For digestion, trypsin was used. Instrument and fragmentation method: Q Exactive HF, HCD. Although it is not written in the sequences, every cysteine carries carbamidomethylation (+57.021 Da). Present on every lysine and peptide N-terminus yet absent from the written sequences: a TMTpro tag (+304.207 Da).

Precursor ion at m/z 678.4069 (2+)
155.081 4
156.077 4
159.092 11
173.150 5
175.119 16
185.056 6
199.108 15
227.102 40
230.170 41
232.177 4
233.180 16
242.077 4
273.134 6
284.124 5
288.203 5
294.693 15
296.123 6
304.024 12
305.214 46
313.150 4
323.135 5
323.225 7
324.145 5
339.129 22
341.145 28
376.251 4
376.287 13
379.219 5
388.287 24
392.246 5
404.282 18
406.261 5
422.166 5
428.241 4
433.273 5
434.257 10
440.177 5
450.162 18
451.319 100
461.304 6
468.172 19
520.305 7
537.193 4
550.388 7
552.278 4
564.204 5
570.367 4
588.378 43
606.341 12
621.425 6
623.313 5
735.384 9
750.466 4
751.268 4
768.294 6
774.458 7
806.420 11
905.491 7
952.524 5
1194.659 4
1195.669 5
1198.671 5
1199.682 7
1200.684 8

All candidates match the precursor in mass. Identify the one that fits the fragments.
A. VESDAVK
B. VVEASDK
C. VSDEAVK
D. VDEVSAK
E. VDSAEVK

Choice C (VSDEAVK). Tally of matched b and y ions: 8 for A, 4 for B, 10 for C, 4 for D and 8 for E.

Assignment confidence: 98%
Peak identities: 451.319 y1, 550.388 y2, 621.425 y3, 750.466 y4, 952.524 y6, 404.282 b1, 606.341 b3, 735.384 b4, 806.420 b5, 905.491 b6, 376.287 a1, 305.214 cleaved tag